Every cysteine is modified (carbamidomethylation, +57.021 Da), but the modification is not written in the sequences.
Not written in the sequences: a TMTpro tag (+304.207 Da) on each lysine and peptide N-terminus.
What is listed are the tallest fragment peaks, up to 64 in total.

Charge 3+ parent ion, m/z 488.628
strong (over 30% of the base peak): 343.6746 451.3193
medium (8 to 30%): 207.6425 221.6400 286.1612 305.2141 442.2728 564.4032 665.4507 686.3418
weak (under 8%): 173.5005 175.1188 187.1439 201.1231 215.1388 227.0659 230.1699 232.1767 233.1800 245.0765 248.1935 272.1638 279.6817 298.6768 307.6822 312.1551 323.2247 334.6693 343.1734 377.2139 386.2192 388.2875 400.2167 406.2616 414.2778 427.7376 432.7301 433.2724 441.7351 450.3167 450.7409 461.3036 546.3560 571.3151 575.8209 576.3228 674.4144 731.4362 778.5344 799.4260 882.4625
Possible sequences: {"HEDLTIK": "99%"}
Modifications: only the fixed ones; Molecular formula: C53[13C]14H112N12[15N]4O19; Intensity explained: 78%; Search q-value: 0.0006; Precursor neutral mass: 1462.862 Da
Ions assigned: b(3)++ (343.6746), y(1)+ (451.3193), b(1)+ (442.2728), b(1)++ (221.6400), y(2)+ (564.4032), b(3)+ (686.3418), b(2)++ (286.1612), intact tag (305.2141), y(3)+ (665.4507), a(1)+ (414.2778), b(5)-H2O++ (441.7351), int(LT-CO) (187.1439), b(4)++ (400.2167), b(3)-H2O++ (334.6693), b(2)+ (571.3151), b(4)+ (799.4260), b(5)-H2O+ (882.4625), int(ED) (245.0765), int(ED-H2O) (227.0659), y(4)+ (778.5344), int(LT) (215.1388), b(5)++ (450.7409)

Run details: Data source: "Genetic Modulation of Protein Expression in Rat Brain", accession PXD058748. Sample: Rattus norvegicus. Digestion was done with trypsin. Measured on Orbitrap Fusion (HCD).